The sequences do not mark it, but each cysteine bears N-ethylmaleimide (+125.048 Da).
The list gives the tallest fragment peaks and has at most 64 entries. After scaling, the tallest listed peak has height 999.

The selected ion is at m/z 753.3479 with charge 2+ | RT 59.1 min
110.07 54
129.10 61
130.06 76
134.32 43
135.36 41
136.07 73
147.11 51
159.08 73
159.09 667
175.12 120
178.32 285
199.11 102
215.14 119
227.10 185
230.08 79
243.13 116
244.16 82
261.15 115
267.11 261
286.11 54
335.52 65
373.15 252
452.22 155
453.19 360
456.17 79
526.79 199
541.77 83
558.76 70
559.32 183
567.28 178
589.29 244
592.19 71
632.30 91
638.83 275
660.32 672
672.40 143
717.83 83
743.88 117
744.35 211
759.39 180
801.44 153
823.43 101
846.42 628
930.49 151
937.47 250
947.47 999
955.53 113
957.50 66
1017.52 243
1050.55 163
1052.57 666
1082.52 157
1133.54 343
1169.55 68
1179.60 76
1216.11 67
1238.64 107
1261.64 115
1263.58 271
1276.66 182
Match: ADWWTSVAHYNR - near certain
Elemental formula: C69H92N20O19; Error: -2.3 ppm; Intensity explained: 44%; Bonds covered: 9 of 11; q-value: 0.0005; Neutral mass: 1504.681 Da
Fragment annotation: y8 at 947.47, y5 at 660.32, Imm-W at 159.09, y7 at 846.42, y9 at 1133.54, b3 at 373.15, y4 at 589.29, precursor-H2O^2 at 744.35, y6 at 759.39, y9^2 at 567.28, y3 at 452.22, y1 at 175.12, y11^2 at 717.83, a2 at 159.08, Imm-Y at 136.07, y9-NH3^2 at 558.76, Imm-H at 110.07

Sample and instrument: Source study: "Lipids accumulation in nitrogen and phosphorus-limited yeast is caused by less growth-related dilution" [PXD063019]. The study's record names Yarrowia lipolytica and Rhodotorula toruloides. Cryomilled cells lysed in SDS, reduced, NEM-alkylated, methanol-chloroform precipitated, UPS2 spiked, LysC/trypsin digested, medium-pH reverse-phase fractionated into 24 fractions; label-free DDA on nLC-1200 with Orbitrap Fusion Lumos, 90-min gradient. Recorded for this sample: strain: IFO0880; material: cells; method: label-free data-dependent acquisition, Orbitrap Fusion Lumos. Enzyme used for proteolysis: trypsin. Method used for fragmentation: HCD.